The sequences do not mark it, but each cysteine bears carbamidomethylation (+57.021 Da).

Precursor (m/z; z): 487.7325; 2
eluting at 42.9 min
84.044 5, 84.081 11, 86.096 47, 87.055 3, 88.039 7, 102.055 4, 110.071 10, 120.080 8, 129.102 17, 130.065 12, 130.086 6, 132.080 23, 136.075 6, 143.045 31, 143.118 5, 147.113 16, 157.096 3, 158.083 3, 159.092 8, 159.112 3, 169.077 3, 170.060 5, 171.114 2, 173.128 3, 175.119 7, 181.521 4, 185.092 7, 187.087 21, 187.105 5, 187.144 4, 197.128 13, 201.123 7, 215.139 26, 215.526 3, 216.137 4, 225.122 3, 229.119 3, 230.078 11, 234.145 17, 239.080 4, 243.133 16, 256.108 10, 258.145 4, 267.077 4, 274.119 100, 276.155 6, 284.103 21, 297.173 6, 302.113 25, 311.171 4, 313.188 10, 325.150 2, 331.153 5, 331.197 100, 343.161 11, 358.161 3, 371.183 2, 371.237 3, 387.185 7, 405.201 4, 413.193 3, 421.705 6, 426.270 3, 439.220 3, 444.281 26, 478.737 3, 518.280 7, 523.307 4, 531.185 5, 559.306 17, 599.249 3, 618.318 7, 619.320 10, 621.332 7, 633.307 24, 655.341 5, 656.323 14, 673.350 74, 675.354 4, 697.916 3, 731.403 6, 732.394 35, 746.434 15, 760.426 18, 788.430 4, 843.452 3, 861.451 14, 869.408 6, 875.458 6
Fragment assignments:
ion	m/z
y1	147.113
y2	234.145
y3	331.197
y4	444.281
y5	559.306
y6	673.350
b2	302.113
b4	531.185
y1-H2O	129.102
y1-NH3	130.086
y2-H2O	216.137
y3-H2O	313.188
y4-H2O	426.270
y6-H2O	655.341
y6-NH3	656.323
y7-NH3 2+	421.705
b2-H2O	284.103
a1	88.039
a2	274.119
int(PS-CO)	157.096
int(PS)	185.092
int(DL-CO)	201.123
int(DL)	229.119
int(ND)	230.078
int(NDL)	343.161
imm K-NH3	84.081
imm L/I	86.096
imm N	87.055
imm W	159.092
Likeliest peptide: DWNDLPSK
Conf.: very high
Modified residues: none | Theoretical neutral mass: 973.4505 Da | Share of listed intensity explained: 55% | Bonds covered: 6 of 7 | Source protein: Alpha-1,4 glucan phosphorylase (TGME49_310670, S8EYF4) | Position in protein: 367-374 | Protein's organism: Toxoplasma gondii | Residues the ladder does not order: D1-W2

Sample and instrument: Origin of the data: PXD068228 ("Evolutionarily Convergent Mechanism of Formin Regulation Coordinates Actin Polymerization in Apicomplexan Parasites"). Sample source (organism): Toxoplasma gondii ME49. The sample: strain: ME49; extract: in-gel tryptic digest. Peptides were generated by digestion with trypsin. The spectra were recorded on Orbitrap Eclipse.